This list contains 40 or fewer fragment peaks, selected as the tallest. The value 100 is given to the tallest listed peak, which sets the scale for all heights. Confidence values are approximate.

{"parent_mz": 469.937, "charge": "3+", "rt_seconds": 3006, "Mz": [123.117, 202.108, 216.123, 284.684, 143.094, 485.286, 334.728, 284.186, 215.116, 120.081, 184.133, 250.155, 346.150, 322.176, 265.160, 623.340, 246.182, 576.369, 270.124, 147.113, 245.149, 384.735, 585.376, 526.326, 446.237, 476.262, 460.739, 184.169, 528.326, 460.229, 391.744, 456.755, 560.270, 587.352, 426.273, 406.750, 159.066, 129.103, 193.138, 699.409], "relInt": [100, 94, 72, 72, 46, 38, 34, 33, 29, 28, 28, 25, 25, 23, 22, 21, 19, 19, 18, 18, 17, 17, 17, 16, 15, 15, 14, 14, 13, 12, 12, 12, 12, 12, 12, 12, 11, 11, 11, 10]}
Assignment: QLLVETHLVEAR, 0.60
Precursor neutral mass: 1406.789 Da
Annotation:
587.352: y5+

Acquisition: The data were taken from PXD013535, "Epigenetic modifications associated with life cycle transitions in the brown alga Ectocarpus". Biological source: Ectocarpus siliculosus. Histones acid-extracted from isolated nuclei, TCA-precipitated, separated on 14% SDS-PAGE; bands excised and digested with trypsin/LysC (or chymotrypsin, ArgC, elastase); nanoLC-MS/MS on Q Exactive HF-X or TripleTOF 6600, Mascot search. Sample details: strain: Ec32; material: histones from isolated nuclei; extract: acid-extracted histones, SDS-PAGE gel band, protease digest. Proteins were digested with trypsin. Instrument: Q Exactive HF-X (fragmentation by HCD).